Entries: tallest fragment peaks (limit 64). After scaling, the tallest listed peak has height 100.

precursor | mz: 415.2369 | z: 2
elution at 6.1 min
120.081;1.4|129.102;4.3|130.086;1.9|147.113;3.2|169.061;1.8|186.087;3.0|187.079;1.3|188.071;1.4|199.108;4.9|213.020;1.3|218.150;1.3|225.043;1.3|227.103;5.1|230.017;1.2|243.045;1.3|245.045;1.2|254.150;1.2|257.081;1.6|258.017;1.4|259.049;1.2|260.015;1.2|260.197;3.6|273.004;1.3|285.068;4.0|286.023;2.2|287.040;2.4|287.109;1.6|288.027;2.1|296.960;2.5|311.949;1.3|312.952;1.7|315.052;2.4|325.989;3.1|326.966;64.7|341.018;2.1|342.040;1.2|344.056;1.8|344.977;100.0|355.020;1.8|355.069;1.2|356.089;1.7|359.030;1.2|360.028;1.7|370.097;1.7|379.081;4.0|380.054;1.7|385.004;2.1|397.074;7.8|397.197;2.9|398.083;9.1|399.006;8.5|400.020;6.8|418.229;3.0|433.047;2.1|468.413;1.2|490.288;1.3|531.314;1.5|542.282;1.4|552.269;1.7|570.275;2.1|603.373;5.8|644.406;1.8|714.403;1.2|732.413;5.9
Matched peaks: 147.113 [y1]; 260.197 [y2]; 490.288 [y4]; 603.373 [y5]; 732.413 [y6]; 227.103 [b2]; 570.275 [b5]; 129.102 [y1-H2O]; 130.086 [y1-NH3]; 714.403 [y6-H2O]; 552.269 [b5-H2O]; 199.108 [a2]; 542.282 [a5]
Candidates:
1. PELTEIK: strong
Chemical formula: C37H64N8O13; Calculated mass: 828.4593 Da; Precursor mass error: -0.0 ppm; Intensity explained: 13%; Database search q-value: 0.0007; Protein: Nascent polypeptide-associated complex subunit alpha (Nacalpha, Q94518); Taxon: Drosophila melanogaster; Order not fixed by the main ion series: T4-E5

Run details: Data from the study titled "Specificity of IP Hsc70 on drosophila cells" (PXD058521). In terms of species, the sample is from Drosophila melanogaster. Sample conditions: material: cells. For digestion, trypsin was used. How were the spectra acquired? On Q Exactive HF, using HCD.